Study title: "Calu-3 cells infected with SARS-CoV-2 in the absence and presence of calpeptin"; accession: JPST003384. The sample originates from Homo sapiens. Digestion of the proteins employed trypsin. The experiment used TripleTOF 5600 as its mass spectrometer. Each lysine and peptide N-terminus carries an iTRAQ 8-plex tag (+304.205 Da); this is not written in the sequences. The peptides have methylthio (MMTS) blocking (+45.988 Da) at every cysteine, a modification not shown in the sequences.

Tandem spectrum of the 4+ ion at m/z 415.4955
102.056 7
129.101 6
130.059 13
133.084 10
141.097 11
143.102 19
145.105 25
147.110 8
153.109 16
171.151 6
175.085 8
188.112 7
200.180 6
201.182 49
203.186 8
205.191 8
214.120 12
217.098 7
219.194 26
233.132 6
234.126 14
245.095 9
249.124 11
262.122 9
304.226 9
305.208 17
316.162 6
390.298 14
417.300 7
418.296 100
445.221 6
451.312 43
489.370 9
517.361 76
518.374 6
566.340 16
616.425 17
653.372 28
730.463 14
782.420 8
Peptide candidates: {"LVVNFESDK": "99%"}
Mods: only the fixed ones
Formula: C61[13C]14H123N17[15N]2O22
Monoisotopic mass: 1657.9500 Da
Error: +1.7 ppm
Matched intensity: 50%
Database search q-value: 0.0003
Source protein: Protein-glutamine gamma-glutamyltransferase 2 (TGM2, P21980)
Protein positions: 664-672
Observed mass: 1657.953 Da
Fragment matches:
- 305.208: whole tag
- 390.298: a1
- 418.296: b1
- 451.312: y1
- 489.370: a2
- 517.361: b2
- 566.340: y2
- 616.425: b3
- 653.372: y3
- 730.463: b4
- 782.420: y4